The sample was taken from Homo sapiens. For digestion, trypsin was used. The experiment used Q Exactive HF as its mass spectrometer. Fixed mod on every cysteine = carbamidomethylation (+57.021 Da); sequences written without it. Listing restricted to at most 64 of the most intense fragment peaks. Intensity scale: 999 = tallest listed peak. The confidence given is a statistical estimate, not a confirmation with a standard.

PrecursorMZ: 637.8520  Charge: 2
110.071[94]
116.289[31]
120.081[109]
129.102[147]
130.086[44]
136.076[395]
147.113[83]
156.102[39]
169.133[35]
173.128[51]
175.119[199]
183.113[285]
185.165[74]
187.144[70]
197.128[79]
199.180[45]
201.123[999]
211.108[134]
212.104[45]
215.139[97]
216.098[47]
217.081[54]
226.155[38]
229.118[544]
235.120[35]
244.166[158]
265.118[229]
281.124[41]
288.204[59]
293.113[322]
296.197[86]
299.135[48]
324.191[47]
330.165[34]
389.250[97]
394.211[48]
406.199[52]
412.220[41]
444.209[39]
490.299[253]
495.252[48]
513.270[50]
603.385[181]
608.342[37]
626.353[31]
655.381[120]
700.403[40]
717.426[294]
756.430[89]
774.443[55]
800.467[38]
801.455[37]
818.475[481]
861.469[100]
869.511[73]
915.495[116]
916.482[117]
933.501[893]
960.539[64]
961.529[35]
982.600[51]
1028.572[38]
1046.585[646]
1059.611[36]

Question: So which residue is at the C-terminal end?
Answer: Residue: arginine (R).

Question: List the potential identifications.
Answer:
- EVIDTNLTTLR	confident, 99%

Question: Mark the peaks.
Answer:
201.123 → a2
933.501 → y8
1046.585 → y9
229.118 → b2
818.475 → y7
717.426 → y6
490.299 → y4
175.119 → y1
603.385 → y5
211.108 → b2-H2O
916.482 → y8-NH3
915.495 → y8-H2O
215.139 → internal LT
389.250 → y3
197.128 → internal LT-H2O
187.144 → internal LT-CO
288.204 → y2
217.081 → internal DT
216.098 → internal TN
324.191 → b3-H2O
700.403 → y6-NH3
444.209 → internal IDTN
1028.572 → y9-H2O
800.467 → y7-H2O
801.455 → y7-NH3
330.165 → internal IDT

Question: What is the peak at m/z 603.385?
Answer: m/z 603.385 is assigned as y5, that is, the last 5 residues (LTTLR), charge 1+.

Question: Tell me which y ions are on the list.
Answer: y1, y2, y3, y4, y5, y6, y7, y8 and y9.

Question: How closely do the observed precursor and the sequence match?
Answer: We calculate m/z 637.8512, so the error is +1.3 ppm.